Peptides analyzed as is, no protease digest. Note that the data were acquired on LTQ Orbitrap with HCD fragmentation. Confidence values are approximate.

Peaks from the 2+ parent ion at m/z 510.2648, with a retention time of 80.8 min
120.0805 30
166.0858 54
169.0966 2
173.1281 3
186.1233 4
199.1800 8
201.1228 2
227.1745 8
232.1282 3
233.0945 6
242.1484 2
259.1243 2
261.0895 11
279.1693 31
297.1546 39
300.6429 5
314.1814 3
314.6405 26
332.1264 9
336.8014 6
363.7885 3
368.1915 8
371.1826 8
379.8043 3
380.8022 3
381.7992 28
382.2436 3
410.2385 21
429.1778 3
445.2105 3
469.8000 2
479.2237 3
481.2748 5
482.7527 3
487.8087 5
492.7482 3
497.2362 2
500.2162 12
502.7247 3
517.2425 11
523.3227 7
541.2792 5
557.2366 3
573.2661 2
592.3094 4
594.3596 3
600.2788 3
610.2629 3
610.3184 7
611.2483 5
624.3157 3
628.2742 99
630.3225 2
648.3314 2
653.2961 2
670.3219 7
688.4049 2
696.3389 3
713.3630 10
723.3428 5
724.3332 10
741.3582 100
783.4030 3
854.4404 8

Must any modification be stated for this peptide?
Negative.

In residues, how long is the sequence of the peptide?
9 amino acid residues.

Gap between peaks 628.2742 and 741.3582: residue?
The spacing comes out at 113.0840. That corresponds to leucine or isoleucine (L/I), residue mass 113.0841.

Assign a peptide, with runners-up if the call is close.
MEAPAQLLF
Estimated probability: 99%

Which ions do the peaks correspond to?
y1 = 166.09 | y2 = 279.17 | y6 = 688.40 | b2 = 261.09 | b3 = 332.13 | b4 = 429.18 | b5 = 500.22 | b6 = 628.27 | b7 = 741.36 | b8 = 854.44 | b6-H2O = 610.26 | b6-NH3 = 611.25 | b7-H2O = 723.34 | b7-NH3 = 724.33 | a2 = 233.09 | a6 = 600.28 | a7 = 713.36 | int(AP) = 169.10 | int(LL-CO) = 199.18 | int(LL) = 227.17 | int(QL) = 242.15 | int(PAQ) = 297.15 | int(APAQ) = 368.19 | int(PAQL) = 410.24 | int(PAQLL) = 523.32 | F immonium = 120.08

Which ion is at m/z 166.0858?
m/z 166.0858: y1, the last residue (F), charge 1+.

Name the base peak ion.
The peak at m/z 741.3582 is the ion b7, which here means the first 7 residues (MEAPAQL), charge 1+.

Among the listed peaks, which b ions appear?
b2, b3, b4, b5, b6, b7 and b8.

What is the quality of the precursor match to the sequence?
The theoretical value, m/z 510.2652, yields a relative error of -0.7 ppm.